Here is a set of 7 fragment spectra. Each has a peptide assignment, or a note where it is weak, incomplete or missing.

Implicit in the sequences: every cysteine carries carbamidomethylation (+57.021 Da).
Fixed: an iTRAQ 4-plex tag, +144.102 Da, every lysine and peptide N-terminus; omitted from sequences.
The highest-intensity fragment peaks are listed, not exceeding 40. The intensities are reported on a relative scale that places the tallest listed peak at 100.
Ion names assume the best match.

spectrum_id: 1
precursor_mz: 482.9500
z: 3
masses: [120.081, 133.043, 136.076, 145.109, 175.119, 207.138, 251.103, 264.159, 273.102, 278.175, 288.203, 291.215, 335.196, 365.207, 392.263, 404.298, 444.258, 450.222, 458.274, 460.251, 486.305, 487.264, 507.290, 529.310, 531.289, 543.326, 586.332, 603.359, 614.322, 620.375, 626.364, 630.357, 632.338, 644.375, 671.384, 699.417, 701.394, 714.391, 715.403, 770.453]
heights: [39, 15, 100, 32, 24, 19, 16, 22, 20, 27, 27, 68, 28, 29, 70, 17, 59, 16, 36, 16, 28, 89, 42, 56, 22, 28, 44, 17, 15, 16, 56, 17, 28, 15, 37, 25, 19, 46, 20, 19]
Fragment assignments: 291.215 [y(1)], 392.263 [y(2)], 507.290 [y(3)], 620.375 [y(4)], 487.264 [b(3)], 586.332 [b(4)], 714.391 [b(5)], 529.310 [y(8)-18^2], 145.109 [whole tag]
Best hit: NLDVQLLDTK (very high)
Modifications: only the fixed ones
Cleavages seen: 7 of 9
Species: Mus musculus
Precursor neutral mass: 1445.828 Da

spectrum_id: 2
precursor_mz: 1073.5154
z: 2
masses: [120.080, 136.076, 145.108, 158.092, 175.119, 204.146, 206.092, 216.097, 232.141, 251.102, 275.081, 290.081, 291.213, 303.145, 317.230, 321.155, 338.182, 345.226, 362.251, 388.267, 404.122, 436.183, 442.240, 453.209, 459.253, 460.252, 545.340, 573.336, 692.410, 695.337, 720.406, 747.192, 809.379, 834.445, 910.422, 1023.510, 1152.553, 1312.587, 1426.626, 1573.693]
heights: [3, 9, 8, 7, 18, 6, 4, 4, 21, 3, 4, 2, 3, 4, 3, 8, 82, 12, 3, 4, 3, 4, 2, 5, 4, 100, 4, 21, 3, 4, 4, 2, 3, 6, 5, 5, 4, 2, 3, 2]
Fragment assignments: 175.119 [y(1)], 338.182 [y(2)], 453.209 [y(3)], 695.337 [y(5)], 809.379 [y(6)], 910.422 [y(7)], 1023.510 [y(8)], 1152.553 [y(9)], 1312.587 [y(10)], 1426.626 [y(11)], 1573.693 [y(12)], 232.141 [b(1)], 345.226 [b(2)], 460.252 [b(3)], 573.336 [b(4)], 720.406 [b(5)], 834.445 [b(6)], 158.092 [y(1)-17], 321.155 [y(2)-17], 436.183 [y(3)-17], 442.240 [b(3)-18], 204.146 [a(1)], 317.230 [a(2)], 545.340 [a(4)], 692.410 [a(5)], 216.097 [internal TN], 275.081 [internal NC], 290.081 [internal CE], 404.122 [internal NCE], 120.080 [imm. F], 136.076 [imm. Y], 145.108 [whole tag]
Best hit: SLDLFNCEITNLEDYR (very high)
Modifications: only the fixed ones
Cleavages seen: 14 of 15
Species: Mus musculus
Precursor neutral mass: 2145.016 Da

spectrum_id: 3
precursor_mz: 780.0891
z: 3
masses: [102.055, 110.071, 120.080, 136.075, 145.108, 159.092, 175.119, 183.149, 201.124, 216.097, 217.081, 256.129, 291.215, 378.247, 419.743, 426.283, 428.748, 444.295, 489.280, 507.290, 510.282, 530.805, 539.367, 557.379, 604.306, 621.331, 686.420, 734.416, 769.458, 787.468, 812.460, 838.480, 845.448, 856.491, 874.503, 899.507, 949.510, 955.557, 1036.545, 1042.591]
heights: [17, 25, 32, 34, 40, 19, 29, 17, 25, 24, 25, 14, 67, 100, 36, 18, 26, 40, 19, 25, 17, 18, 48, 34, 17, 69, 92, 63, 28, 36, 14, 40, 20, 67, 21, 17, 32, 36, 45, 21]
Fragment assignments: 291.215 [y(1)], 378.247 [y(2)], 507.290 [y(3)], 621.331 [y(4)], 734.416 [y(5)], 949.510 [y(7)], 1036.545 [y(8)], 444.295 [b(3)], 557.379 [b(4)], 686.420 [b(5)], 787.468 [b(6)], 874.503 [b(7)], 489.280 [y(3)-18], 604.306 [y(4)-17], 845.448 [y(6)-17], 426.283 [b(3)-18], 539.367 [b(4)-18], 769.458 [b(6)-18], 856.491 [b(7)-18], 955.557 [b(8)-18], 1042.591 [b(9)-18], 201.124 [internal LS], 216.097 [internal SQ], 217.081 [internal SE], 102.055 [imm. E], 145.108 [whole tag]
Best hit: VLSLETSVSELSSQLNESK (very high)
Modifications: only the fixed ones
Cleavages seen: 12 of 18
Species: Mus musculus
Precursor neutral mass: 2337.245 Da

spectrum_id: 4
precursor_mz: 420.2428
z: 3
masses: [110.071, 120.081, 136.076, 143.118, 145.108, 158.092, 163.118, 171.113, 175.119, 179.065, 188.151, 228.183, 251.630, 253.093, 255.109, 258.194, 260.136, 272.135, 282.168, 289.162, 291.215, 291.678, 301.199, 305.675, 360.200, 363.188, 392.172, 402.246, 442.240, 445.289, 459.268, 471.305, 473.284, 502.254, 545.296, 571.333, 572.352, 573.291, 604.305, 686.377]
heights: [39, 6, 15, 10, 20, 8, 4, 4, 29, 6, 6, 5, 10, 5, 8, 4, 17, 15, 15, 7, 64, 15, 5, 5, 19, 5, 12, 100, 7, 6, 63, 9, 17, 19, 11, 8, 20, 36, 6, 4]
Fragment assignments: 175.119 [y(1)], 604.305 [y(5)], 258.194 [b(1)], 471.305 [b(4)], 158.092 [y(1)-17], 145.108 [whole tag]
Best hit: LVGGLASENVR (moderate)
Precursor neutral mass: 1257.707 Da

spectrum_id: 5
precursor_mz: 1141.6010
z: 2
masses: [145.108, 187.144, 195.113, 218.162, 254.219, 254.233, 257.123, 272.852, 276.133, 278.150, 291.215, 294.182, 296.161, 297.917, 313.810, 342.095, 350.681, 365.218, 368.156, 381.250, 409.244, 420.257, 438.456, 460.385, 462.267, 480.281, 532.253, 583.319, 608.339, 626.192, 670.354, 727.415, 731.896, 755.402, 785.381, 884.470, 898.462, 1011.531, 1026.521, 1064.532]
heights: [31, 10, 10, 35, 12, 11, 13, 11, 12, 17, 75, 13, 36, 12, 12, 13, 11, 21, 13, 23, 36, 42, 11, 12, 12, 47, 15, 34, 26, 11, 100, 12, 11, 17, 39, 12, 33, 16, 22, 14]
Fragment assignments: 291.215 [y(1)], 420.257 [y(2)], 583.319 [y(3)], 670.354 [y(4)], 785.381 [y(5)], 898.462 [y(6)], 1026.521 [y(7)], 218.162 [a(1)], 195.113 [internal PP], 257.123 [internal QQ], 276.133 [internal QF], 278.150 [internal PPT-18], 296.161 [internal PPT], 409.244 [internal PPTL], 480.281 [internal PPTLA], 532.253 [internal QFQQ], 608.339 [internal PPTLAQ], 145.108 [whole tag]
Best hit: TPPTLAQFQQQIDSYEK (high)
Modifications: only the fixed ones
Cleavages seen: 7 of 16
Species: Mus musculus
Precursor neutral mass: 2281.187 Da

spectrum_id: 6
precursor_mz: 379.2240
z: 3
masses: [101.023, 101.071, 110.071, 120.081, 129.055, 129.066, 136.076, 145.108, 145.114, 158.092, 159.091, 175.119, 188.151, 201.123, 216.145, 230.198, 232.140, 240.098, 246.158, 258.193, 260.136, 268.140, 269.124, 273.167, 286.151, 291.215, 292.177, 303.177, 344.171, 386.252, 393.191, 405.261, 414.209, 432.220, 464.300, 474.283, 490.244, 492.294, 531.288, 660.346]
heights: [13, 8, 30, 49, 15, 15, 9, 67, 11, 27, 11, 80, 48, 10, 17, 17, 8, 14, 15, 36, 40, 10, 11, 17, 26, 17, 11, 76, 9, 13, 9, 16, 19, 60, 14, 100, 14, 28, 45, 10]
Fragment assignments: 175.119 [y(1)], 303.177 [y(2)], 432.220 [y(3)], 531.288 [y(4)], 258.193 [b(1)], 405.261 [b(2)], 492.294 [b(3)], 158.092 [y(1)-17], 286.151 [y(2)-17], 414.209 [y(3)-18], 474.283 [b(3)-18], 230.198 [a(1)], 464.300 [a(3)], 201.123 [internal SI], 101.071 [imm. Q], 120.081 [imm. F], 145.108 [whole tag]
Best hit: IFSIVEQR (very high)
Modifications: only the fixed ones
Cleavages seen: 7 of 7
Species: Mus musculus
Precursor neutral mass: 1134.650 Da

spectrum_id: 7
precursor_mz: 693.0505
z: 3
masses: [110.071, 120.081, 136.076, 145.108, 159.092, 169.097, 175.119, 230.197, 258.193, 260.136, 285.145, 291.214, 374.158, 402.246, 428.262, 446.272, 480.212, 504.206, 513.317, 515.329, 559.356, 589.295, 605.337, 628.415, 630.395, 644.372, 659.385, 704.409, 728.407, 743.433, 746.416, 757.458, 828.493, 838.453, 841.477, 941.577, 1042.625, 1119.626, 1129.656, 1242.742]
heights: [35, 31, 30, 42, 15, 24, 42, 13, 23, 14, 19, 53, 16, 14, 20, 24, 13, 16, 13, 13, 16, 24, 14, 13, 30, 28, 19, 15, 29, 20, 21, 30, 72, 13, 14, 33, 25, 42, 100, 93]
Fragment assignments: 175.119 [y(1)], 402.246 [y(3)], 515.329 [y(4)], 628.415 [y(5)], 743.433 [y(6)], 838.453 [b(13)^2], 136.076 [imm. Y], 145.108 [whole tag]
Best hit: RYLEGTLDEIDIINLR (high)
Modifications: only the fixed ones
Cleavages seen: 5 of 15
Species: Mus musculus
Precursor neutral mass: 2076.130 Da

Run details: The biological source of the sample is Mus musculus. The sample: material: sperm; itraq mix: Cmtm4 knockout and wild type. Digestion was done with trypsin. Spectra from Q Exactive.